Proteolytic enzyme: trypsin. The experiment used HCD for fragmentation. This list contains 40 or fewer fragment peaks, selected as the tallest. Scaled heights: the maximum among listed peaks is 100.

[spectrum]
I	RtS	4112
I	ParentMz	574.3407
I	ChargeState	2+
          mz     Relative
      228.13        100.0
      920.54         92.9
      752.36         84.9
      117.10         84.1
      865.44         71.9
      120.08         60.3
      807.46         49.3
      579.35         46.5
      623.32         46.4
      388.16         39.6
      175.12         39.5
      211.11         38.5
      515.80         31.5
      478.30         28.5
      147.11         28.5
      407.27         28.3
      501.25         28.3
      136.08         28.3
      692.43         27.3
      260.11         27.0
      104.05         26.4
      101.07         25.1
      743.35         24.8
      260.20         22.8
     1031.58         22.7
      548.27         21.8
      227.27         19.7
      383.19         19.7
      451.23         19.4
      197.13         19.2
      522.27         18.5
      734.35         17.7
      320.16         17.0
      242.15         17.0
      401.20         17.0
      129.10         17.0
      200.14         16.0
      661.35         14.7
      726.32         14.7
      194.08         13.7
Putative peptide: VQLDITAFLK
Confidence in the match: near certain, 99%
Modified residues: none; Chemical formula: C54H90N12O15; Theoretical neutral mass: 1146.6649 Da; Bonds covered: 8 of 9; Precursor neutral mass: 1146.667 Da; Specificity: one end was not made by the enzyme; Order not fixed by the main ion series: V1-Q2
Peak annotations:
228.13  b2
920.54  y8
120.08  imm. F
807.46  y7
579.35  y5
211.11  b2-NH3
515.80  y9-H2O^2
478.30  y4
147.11  y1
407.27  y3
692.43  y6
101.07  imm. Q
260.20  y2
1031.58  y9-NH3
320.16  internal-TAF
242.15  internal-QL
401.20  internal-DITA
129.10  y1-H2O
200.14  a2